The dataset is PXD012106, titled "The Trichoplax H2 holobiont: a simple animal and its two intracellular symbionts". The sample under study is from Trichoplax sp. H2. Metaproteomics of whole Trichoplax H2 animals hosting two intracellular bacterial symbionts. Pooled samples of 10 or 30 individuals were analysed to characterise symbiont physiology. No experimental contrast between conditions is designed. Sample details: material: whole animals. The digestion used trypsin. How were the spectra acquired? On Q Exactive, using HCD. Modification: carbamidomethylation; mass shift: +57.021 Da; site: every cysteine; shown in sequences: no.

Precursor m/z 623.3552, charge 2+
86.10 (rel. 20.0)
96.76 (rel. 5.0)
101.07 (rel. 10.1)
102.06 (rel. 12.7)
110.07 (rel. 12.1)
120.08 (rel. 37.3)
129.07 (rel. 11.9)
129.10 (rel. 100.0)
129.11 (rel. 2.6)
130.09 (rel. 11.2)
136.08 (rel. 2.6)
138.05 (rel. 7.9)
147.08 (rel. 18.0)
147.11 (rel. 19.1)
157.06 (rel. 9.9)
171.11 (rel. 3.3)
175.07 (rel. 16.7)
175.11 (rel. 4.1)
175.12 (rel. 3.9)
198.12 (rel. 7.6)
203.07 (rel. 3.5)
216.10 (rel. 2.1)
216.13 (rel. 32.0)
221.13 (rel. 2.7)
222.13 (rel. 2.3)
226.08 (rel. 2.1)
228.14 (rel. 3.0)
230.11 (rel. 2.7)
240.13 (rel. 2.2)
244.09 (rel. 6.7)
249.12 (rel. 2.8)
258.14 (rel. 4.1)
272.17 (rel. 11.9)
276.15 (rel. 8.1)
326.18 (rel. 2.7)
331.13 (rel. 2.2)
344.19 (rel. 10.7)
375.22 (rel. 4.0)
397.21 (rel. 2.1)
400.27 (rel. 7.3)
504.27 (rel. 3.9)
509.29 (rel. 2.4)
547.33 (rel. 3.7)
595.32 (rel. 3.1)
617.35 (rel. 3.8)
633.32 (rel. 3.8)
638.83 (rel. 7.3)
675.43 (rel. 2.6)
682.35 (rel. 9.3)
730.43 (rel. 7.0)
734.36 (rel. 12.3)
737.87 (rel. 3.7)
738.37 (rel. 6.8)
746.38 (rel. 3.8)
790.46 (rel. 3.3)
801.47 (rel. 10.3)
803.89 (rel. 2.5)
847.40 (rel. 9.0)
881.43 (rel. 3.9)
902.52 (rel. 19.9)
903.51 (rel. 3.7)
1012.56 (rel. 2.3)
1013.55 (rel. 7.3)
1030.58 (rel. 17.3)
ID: SKQTAIIEVEK (0.99)
PTMs: none | Elemental formula: C54H96N14O19 | Calculated monoisotopic mass: 1244.6976 Da | Intensity explained: 54% | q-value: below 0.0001 | Observed mass: 1244.696 Da
Peak labels: 147.11 -> y1+, 276.15 -> y2+, 375.22 -> y3+, 504.27 -> y4+, 617.35 -> y5+, 730.43 -> y6+, 801.47 -> y7+, 902.52 -> y8+, 1030.58 -> y9+, 216.13 -> b2+, 344.19 -> b3+, 129.10 -> y1-H2O+, 130.09 -> y1-NH3+, 258.14 -> y2-H2O+, 1012.56 -> y9-H2O+, 1013.55 -> y9-NH3+, 198.12 -> b2-H2O+, 326.18 -> b3-H2O+, 86.10 -> immonium L/I, 101.07 -> immonium Q, 102.06 -> immonium E